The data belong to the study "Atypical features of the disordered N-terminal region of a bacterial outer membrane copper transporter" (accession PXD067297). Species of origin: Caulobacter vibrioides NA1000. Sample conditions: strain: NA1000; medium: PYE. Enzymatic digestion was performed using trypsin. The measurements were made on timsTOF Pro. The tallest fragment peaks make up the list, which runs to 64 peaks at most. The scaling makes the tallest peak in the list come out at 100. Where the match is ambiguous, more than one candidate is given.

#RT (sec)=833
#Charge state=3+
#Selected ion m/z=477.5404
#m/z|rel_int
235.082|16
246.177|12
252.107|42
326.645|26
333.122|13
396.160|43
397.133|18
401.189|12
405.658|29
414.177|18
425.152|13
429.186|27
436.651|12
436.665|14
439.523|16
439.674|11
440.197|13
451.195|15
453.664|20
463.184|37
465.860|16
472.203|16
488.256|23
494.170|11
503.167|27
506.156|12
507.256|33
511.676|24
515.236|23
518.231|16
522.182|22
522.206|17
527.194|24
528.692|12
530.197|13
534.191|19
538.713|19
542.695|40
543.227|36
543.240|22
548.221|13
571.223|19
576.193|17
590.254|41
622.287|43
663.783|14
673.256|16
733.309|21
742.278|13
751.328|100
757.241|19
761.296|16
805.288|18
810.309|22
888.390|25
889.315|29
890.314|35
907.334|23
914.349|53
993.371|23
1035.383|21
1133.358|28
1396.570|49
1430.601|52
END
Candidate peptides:
1) NHGSFHEDC[Carbamidomethyl]TVK (99%)
Modifications: carbamidomethylation on C9; Calculated mass: 1429.6045 Da; Mass error: -3.6 ppm; Bond coverage: 9 of 11; From protein: NADPH-dependent 7-cyano-7-deazaguanine reductase (queF, B8H0X4); Precursor neutral mass: 1429.599 Da; Residues whose order the peaks leave open: G3-S4, V11-K12
Ion assignments:
y6	751.328
precursor	1430.601
b4	396.160
y5	622.287
b2	252.107
y10^2+	590.254
b9^2+	542.695
b5	543.227
y4	507.256
internal-HGSF	429.186
y7	888.390
a5	515.236
b8-NH3	907.334
y6-H2O	733.309
internal-FHE	414.177
y11^3+	439.523
b2-NH3	235.082
y8^2+	518.231
internal-EDC[Carbamidomethyl]T	506.156
y2	246.177